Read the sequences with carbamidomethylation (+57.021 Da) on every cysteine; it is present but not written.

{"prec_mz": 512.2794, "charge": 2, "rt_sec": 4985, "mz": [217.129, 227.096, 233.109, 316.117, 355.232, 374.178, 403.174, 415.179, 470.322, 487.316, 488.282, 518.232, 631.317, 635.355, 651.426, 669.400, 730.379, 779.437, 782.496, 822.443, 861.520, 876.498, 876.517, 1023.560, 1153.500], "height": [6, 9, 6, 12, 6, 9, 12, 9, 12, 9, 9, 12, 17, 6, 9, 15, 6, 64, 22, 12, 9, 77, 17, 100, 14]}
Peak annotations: {"487.316": "y4", "779.437": "y6", "876.498": "y7", "374.178": "b3", "730.379": "int. PEYQLV"}
Suggested sequence: FPEYQLVK
ID confidence: very likely, 95%
Monoisotopic mass: 1022.5437 Da | Error: +0.6 ppm | Bond coverage: 4 of 7 | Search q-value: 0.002 | From protein: Hypoxia up-regulated protein 1 (hyou1.L, A0A1L8FLI2) | Taxon: Xenopus laevis | Stretches of unproven order: Q5-K8

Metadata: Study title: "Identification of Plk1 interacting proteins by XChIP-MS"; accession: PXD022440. Sample organism: Xenopus laevis. The sample: material: chromatin immunoprecipitate from sperm nuclei replicated in egg extract; extract: formaldehyde cross-linked chromatin immunoprecipitation, in-gel tryptic digest. The proteins had been digested by trypsin. The mass spectrometer was TripleTOF 4600.